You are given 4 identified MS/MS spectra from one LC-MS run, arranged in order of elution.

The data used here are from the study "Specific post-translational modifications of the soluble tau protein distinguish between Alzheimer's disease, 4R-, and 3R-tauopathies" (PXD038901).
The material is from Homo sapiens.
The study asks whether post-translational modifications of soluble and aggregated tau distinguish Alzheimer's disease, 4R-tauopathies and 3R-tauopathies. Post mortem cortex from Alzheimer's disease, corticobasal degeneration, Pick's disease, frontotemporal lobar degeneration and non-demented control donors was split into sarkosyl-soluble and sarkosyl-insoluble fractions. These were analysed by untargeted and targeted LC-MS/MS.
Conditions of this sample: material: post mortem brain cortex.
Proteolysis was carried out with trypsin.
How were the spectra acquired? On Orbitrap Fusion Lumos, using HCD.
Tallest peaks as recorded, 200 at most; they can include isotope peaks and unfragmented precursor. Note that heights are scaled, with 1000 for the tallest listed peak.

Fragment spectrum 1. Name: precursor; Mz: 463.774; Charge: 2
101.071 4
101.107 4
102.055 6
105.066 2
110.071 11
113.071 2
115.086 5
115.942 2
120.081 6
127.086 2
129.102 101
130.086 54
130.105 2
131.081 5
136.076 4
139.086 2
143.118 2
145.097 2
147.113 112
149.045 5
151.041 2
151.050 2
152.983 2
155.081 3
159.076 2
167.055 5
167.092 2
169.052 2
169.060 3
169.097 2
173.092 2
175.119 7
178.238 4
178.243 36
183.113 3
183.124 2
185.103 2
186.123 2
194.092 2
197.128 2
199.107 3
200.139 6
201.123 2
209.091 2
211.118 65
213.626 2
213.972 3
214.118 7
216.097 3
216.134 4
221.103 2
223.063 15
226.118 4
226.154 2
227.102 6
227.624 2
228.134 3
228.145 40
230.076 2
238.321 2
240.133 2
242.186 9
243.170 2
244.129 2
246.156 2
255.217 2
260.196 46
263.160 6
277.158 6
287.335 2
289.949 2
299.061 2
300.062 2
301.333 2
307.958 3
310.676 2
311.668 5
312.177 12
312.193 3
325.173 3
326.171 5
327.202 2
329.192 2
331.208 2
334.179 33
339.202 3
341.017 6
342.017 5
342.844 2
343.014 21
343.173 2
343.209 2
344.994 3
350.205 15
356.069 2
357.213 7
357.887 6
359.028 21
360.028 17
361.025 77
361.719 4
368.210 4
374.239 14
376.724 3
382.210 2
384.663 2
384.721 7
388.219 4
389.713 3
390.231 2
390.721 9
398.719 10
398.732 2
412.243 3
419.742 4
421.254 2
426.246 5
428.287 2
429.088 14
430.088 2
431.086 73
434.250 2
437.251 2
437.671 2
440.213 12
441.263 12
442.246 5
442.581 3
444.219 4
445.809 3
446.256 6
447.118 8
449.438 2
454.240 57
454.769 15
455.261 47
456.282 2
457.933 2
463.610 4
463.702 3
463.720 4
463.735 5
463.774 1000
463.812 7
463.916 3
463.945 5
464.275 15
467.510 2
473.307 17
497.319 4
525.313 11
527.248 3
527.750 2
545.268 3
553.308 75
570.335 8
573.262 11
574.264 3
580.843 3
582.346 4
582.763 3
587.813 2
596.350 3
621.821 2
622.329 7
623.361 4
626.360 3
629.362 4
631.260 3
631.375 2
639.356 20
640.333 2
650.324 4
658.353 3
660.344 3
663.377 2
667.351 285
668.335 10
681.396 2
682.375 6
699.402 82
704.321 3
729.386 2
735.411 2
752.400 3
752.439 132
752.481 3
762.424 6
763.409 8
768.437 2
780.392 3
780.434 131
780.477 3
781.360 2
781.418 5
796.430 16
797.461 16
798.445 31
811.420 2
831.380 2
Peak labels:
y1 147.113
y2 260.196
y3 374.239
y4 473.307
y6 699.402
y6^2 350.205
b2 228.145
b4 454.240
b4^2 227.624
b5 553.308
b5^2 277.158
b6 667.351
b6^2 334.179
b7 780.434
b7^2 390.721
y1-18 129.102
y1-17 130.086
y2-18 242.186
y2-17 243.170
y3-17 357.213
y4-17 456.282
y6-18 681.396
y6-17 682.375
y7-17^2 419.742
b2-17 211.118
b6-17 650.324
b6-18^2 325.173
b7-18 762.424
b7-17 763.409
b7-17^2 382.210
a4 426.246
a5 525.313
a6 639.356
a7 752.439
p-18^2 454.769
p-17^2 455.261
p^2 463.774
int VN-28 186.123
int PE-28 199.107
int NL-28 200.139
int PE-18 209.091
int VN 214.118
int PE 227.102
int NL 228.134
int PEV 326.171
int VNL 327.202
int PEVN 440.213
Imm-K 101.107
Imm-E 102.055
y1-18 iso1 130.105
Assignment: ARPEVNLK
ID confidence: 0.99
Calculated mass: 925.5345 Da
Share of listed intensity explained: 75%

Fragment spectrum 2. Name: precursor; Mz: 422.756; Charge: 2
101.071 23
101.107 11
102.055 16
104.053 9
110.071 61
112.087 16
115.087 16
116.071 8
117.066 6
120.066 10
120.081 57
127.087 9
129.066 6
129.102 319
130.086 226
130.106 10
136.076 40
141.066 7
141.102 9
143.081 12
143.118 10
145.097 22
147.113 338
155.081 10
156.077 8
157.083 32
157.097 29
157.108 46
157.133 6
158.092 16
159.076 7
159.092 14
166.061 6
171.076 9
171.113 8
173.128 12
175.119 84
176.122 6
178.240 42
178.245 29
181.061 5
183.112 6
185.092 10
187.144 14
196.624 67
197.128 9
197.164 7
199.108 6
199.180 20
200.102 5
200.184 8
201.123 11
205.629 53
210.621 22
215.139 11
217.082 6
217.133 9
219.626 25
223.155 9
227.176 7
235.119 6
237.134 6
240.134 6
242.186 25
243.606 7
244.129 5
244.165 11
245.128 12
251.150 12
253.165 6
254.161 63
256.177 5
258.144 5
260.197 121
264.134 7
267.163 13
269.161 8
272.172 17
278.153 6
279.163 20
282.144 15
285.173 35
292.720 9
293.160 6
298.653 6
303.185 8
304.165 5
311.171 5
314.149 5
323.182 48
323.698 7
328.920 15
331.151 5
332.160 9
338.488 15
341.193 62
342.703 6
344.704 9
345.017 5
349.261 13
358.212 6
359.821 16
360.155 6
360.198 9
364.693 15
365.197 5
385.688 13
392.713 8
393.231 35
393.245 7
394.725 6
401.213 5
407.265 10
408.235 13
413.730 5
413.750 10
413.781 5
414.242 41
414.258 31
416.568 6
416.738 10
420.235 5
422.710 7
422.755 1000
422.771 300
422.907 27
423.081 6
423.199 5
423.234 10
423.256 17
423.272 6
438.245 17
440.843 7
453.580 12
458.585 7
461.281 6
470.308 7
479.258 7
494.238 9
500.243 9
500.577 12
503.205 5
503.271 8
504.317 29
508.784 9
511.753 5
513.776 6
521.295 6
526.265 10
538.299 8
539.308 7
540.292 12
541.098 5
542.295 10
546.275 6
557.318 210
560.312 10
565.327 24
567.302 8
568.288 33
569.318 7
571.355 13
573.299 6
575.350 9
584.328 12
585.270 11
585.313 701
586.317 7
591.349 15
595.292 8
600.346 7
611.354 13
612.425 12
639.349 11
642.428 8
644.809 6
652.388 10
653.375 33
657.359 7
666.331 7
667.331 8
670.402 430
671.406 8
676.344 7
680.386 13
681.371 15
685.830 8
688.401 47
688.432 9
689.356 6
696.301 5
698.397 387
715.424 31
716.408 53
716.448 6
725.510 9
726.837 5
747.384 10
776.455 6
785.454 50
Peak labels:
y1 147.113
y2 260.197
y3 407.265
y4 504.317
y5 591.349
y6 688.401
y6^2 344.704
b2 254.161
b3 341.193
b4 438.245
b4^2 219.626
b5 585.313
b5^2 293.160
b6 698.397
y1-18 129.102
y1-17 130.086
y2-18 242.186
b2-17 237.134
b3-18 323.182
b4-18 420.235
b4-18^2 210.621
b5-18 567.302
b5-17 568.288
b6-18 680.386
b6-17 681.371
a5 557.318
a6 670.402
p-18^2 413.750
p-17^2 414.242
p^2 422.755
int PS-28 157.097
int PS 185.092
int PF-28 217.133
int PF 245.128
int PSP-18 264.134
int PSP 282.144
int SPF-18 314.149
int SPF 332.160
int PFL 358.212
int PSPFL 542.295
Imm-K 101.107
Imm-R-17 112.087
Imm-F 120.081
y1-18 iso1 130.106
b5 iso1 586.317
a6 iso1 671.406
Assignment: RPSPFLK
ID confidence: 0.99
Calculated mass: 843.4967 Da
Share of listed intensity explained: 66%

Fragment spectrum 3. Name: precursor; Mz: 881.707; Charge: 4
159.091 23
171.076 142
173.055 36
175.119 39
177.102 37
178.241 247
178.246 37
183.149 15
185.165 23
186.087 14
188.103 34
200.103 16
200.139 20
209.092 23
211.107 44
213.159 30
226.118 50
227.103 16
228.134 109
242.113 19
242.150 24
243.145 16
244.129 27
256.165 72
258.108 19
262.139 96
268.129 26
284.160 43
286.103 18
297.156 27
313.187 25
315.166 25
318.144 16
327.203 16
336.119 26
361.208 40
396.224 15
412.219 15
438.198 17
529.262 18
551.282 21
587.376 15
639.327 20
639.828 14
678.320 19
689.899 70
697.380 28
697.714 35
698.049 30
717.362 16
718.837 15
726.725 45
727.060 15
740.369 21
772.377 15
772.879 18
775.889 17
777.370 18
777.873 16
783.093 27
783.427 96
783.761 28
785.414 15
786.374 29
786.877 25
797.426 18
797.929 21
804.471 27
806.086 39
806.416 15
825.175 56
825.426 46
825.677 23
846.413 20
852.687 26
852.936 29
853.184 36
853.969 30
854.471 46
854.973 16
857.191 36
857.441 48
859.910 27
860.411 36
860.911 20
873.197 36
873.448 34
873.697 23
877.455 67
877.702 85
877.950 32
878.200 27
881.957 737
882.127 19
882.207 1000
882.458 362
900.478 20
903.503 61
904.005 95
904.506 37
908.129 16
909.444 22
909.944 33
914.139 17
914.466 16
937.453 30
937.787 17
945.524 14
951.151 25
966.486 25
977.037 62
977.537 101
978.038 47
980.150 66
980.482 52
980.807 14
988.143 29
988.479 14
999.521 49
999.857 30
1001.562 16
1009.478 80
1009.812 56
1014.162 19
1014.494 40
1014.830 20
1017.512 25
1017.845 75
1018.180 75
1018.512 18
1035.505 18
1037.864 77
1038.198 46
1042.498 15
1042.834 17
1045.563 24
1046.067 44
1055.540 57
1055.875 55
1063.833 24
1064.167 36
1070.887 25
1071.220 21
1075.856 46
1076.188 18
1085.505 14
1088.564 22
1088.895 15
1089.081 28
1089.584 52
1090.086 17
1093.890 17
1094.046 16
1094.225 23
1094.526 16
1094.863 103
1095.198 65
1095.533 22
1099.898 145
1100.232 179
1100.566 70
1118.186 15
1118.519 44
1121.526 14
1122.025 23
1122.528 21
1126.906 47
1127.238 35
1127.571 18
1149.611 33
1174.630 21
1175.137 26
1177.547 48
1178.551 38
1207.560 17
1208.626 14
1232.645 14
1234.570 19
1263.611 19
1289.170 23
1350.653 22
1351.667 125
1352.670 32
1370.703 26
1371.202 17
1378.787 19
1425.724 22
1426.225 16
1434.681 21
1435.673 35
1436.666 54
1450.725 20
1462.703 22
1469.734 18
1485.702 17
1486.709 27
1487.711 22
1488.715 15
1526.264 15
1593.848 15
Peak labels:
y2 262.139
y3 361.208
y5 587.376
y14 1593.848
y14^2 797.426
y15^2 853.969
y16^2 903.503
y17^2 977.037
y18^2 1045.563
y18^3 697.380
y19^2 1089.081
y21^3 783.093
b2 228.134
b3 315.166
b5 529.262
b7 785.414
b10 1177.547
b11 1234.570
b13 1434.681
b14^2 786.374
b15^2 859.910
b16^2 909.444
b27^3 1017.512
y2-18 244.129
y25-17^2 1425.724
b2-17 211.107
b3-18 297.156
b4-18 396.224
b14-18^2 777.370
b20-17^2 1094.046
a2 200.139
p-17^4 877.455
int VSP 284.160
y18^3 iso1 697.714
y18^3 iso2 698.049
b14-18^2 iso1 777.873
b14^2 iso1 786.877
y14^2 iso1 797.929
y15^2 iso1 854.471
y15^2 iso2 854.973
b15^2 iso1 860.411
b15^2 iso2 860.911
p-17^4 iso1 877.702
p-17^4 iso2 877.950
p-17^4 iso3 878.200
y16^2 iso1 904.005
y16^2 iso2 904.506
b16^2 iso1 909.944
y17^2 iso1 977.537
y17^2 iso2 978.038
b27^3 iso1 1017.845
b27^3 iso2 1018.180
b27^3 iso3 1018.512
y18^2 iso1 1046.067
y19^2 iso1 1089.584
y19^2 iso2 1090.086
b10 iso1 1178.551
y25-17^2 iso1 1426.225
b13 iso1 1435.673
b13 iso2 1436.666
Assignment: VQSVDKQYNDGLSHFVISSVSPTRYELIVDK
ID confidence: 0.90
Calculated mass: 3522.7995 Da
Share of listed intensity explained: 25%

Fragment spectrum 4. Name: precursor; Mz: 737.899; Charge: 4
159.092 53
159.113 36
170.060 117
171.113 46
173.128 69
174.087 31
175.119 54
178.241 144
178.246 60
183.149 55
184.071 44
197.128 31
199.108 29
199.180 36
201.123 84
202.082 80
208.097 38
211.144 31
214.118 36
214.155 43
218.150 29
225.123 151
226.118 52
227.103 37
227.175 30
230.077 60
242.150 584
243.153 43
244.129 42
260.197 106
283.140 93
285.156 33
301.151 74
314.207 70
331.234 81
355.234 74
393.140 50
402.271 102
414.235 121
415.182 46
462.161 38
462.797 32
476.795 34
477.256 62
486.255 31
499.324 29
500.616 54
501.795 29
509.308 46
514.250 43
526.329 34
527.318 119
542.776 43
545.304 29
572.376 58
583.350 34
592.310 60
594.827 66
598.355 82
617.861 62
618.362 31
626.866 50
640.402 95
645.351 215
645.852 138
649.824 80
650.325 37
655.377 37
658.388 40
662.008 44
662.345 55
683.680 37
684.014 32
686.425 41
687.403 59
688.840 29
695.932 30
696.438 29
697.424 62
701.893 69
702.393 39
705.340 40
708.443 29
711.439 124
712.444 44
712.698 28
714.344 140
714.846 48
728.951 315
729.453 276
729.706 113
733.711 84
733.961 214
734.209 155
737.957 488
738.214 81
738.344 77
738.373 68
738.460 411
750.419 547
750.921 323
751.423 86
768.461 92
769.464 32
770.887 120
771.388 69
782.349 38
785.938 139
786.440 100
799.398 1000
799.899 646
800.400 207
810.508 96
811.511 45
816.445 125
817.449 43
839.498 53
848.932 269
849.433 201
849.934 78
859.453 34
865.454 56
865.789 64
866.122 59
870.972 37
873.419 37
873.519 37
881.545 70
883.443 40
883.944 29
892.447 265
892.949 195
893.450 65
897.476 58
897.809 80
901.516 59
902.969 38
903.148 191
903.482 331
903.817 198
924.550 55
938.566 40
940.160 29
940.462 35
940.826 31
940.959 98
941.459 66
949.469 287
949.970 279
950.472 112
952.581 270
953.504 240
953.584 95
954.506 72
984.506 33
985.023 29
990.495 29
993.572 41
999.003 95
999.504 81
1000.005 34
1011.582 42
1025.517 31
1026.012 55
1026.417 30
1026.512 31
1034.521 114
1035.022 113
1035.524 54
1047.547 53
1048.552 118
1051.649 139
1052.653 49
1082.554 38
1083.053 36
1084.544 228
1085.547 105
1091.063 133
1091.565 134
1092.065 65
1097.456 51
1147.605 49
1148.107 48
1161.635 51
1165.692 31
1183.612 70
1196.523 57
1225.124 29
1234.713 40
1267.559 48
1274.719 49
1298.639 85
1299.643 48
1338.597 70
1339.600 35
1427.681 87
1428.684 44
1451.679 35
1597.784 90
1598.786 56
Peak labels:
y2 260.197
y3 331.234
y4 402.271
y6 572.376
y7 687.403
y8 816.445
y9 953.504
y9^2 477.256
y10 1084.544
y10^2 542.776
y11 1183.612
y11^2 592.310
y12 1298.639
y12^2 649.824
y13 1427.681
y13^2 714.344
y14^2 770.887
y15 1597.784
y15^2 799.398
y16^2 848.932
y17^2 892.447
y18^2 949.469
y19^2 999.003
y20^2 1034.521
y21^2 1091.063
y22^2 1147.605
y25^3 865.454
y26^3 903.148
b2 242.150
b3 355.234
b6 655.377
b7 768.461
b8 881.545
b9 952.581
b9^2 476.795
b10 1051.649
b10^2 526.329
b11 1165.692
b11^2 583.350
b12^2 626.866
y3-17 314.207
y13-18^2 705.340
y17-18^2 883.443
y18-18^2 940.462
y18-17^2 940.959
y19-17^2 990.495
y20-18^2 1025.517
y20-17^2 1026.012
y21-17^2 1082.554
b2-17 225.123
b12-18 1234.713
b12-18^2 617.861
a2 214.155
int IG 171.113
int NS-28 174.087
int NS-18 184.071
int IL-28 199.180
int NS 202.082
int VN 214.118
int IL 227.175
int DK 244.129
int AVN 285.156
int GDK 301.151
int IGDK 414.235
int GLED 415.182
b2 iso1 243.153
b12-18^2 iso1 618.362
y12^2 iso1 650.325
y13^2 iso1 714.846
b7 iso1 769.464
y14^2 iso1 771.388
y15^2 iso1 799.899
y15^2 iso2 800.400
y8 iso1 817.449
y16^2 iso1 849.433
y16^2 iso2 849.934
y25^3 iso1 865.789
y25^3 iso2 866.122
y17-18^2 iso1 883.944
y17^2 iso1 892.949
y17^2 iso2 893.450
y26^3 iso1 903.482
y26^3 iso2 903.817
y18-17^2 iso1 941.459
y18^2 iso1 949.970
y18^2 iso2 950.472
b9 iso1 953.584
y9 iso1 954.506
y19^2 iso1 999.504
y19^2 iso2 1000.005
y20-17^2 iso1 1026.512
y20^2 iso1 1035.022
y20^2 iso2 1035.524
b10 iso1 1052.653
y21-17^2 iso1 1083.053
y10 iso1 1085.547
y21^2 iso1 1091.565
y21^2 iso2 1092.065
y22^2 iso1 1148.107
y12 iso1 1299.643
y13 iso1 1428.684
y15 iso1 1598.786
Assignment: LQIGDKILAVNSVGLEDVMHEDAVAALK
ID confidence: 0.99
Calculated mass: 2947.5689 Da
Share of listed intensity explained: 58%